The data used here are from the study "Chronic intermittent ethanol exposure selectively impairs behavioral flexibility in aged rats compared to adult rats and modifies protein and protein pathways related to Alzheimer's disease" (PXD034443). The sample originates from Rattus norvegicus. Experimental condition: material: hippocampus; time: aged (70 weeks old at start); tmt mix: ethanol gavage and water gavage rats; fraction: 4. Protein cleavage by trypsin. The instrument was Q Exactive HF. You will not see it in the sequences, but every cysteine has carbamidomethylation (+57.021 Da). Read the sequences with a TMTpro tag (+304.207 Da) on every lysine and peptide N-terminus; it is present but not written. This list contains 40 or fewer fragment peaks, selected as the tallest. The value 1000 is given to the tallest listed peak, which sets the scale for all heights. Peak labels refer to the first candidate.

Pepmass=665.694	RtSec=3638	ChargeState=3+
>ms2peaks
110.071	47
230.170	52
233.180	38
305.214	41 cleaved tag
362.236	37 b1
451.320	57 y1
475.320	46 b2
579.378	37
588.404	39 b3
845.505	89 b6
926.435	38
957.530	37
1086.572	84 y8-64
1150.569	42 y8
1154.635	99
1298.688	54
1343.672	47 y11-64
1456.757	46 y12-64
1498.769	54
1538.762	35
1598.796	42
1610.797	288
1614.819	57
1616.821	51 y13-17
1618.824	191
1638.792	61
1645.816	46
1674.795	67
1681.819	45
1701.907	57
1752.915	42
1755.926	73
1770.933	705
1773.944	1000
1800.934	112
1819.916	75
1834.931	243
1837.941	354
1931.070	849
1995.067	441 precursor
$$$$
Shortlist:
1. GILAADESVGSM(+15.99)AK with a sodium ion in place of a proton (+21.982 Da) (unlocalised) (confidence 35%)
2. another sequence or form (confidence 65%)